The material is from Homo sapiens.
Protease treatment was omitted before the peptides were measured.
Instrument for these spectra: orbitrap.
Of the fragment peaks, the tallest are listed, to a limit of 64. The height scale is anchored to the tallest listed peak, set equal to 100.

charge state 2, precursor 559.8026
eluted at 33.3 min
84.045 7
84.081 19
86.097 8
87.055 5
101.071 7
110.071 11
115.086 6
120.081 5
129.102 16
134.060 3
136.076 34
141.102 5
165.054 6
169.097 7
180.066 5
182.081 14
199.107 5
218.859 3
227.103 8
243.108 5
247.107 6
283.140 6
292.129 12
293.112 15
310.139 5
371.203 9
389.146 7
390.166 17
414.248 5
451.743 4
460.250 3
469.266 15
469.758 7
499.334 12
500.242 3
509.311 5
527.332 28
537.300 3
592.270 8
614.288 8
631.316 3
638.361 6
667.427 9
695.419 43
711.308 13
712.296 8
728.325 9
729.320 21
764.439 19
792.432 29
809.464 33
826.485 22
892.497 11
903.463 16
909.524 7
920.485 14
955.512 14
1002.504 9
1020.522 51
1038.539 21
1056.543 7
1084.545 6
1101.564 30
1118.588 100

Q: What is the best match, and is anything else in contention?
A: REKLPANQY
Certainty: 99%

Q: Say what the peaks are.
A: 84.045 is immonium E-18 | 84.081 is immonium K-17 | 86.097 is immonium L/I | 87.055 is immonium N | 101.071 is immonium Q | 136.076 is immonium Y | 182.081 is y1 | 283.140 is int(PAN) | 292.129 is y2-18 | 293.112 is y2-17 | 310.139 is y2 | 414.248 is b3 | 469.266 is b8^2+ | 499.334 is a4 | 509.311 is b4-18 | 527.332 is b4 | 592.270 is y5 | 667.427 is a6 | 695.419 is b6 | 792.432 is b7-17 | 809.464 is b7 | 920.485 is b8-17